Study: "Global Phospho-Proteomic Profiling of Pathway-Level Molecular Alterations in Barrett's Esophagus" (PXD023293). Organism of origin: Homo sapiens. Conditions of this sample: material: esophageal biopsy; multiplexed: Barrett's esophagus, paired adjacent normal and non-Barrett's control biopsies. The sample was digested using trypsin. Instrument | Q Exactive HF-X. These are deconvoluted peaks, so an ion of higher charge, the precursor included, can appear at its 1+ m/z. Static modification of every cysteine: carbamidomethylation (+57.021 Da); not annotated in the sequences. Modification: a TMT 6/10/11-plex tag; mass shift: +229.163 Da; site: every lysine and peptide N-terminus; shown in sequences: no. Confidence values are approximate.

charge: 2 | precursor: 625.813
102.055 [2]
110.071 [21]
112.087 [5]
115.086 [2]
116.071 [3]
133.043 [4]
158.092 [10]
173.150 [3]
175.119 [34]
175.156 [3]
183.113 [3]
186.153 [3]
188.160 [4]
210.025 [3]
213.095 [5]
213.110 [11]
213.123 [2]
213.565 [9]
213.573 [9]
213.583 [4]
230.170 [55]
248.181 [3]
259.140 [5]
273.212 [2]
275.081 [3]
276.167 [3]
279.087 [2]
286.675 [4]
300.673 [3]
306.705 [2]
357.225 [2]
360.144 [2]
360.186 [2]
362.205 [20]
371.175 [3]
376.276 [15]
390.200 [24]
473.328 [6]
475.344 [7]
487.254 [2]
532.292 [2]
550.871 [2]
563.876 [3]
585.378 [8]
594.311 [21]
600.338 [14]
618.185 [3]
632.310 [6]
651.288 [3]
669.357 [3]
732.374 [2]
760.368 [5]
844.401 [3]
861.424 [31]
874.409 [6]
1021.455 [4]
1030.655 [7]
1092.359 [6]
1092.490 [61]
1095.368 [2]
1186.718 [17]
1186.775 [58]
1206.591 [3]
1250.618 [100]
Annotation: 175.119 (y1 +R), 276.167 (y2 +T), 651.288 (y5 +CNT), 861.424 (y7 +PL), 390.200 (b1 +C), 487.254 (b2 +P), 600.338 (b3 +L), 760.368 (b4 +C), 874.409 (b5 +N), 158.092 (y1-17), 259.140 (y2-17), 360.186 (y3-17), 844.401 (y7-17), 362.205 (a1), 732.374 (a4), 1250.618 (parent), 371.175 (int. PLC), 112.087 (imm. R-17), 133.043 (imm. C(cam)), 230.170 (cleaved tag)
Assignment: CPLCNTTR (confidence 99%)
Calculated monoisotopic mass: 1249.6110 Da | Share of listed intensity explained: 49% | Bonds covered: 7 of 7